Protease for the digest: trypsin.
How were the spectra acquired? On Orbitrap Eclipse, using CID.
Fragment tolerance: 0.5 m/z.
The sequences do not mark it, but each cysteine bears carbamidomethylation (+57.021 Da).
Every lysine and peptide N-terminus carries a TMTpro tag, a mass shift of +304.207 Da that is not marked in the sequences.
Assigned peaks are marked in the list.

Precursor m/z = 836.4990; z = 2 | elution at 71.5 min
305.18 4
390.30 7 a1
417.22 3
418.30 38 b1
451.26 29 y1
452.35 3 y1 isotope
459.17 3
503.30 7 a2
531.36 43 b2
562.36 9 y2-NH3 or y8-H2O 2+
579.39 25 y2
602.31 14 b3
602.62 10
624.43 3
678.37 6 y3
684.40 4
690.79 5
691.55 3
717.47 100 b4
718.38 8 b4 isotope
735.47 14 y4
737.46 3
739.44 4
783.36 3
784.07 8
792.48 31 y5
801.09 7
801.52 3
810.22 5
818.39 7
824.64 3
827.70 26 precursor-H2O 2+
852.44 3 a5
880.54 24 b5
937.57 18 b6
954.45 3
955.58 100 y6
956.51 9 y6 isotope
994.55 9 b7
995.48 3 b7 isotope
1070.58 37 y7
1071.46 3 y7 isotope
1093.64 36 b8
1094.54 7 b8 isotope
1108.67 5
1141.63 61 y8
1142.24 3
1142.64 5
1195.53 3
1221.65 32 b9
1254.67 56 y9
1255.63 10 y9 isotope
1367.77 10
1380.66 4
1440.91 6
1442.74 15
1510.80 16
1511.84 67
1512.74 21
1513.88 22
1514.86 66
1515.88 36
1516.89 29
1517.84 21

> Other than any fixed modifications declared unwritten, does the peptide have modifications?
No, nothing to report.

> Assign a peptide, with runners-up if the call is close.
LIADYGGVQK - 99%

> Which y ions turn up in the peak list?
y1, y2, y3, y4, y5, y6, y7, y8 and y9.

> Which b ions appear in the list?
b1, b2, b3, b4, b5, b6, b7, b8 and b9.

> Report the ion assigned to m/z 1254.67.
That peak, m/z 1254.67, is y9: the last 9 residues (IADYGGVQK), charge 1+.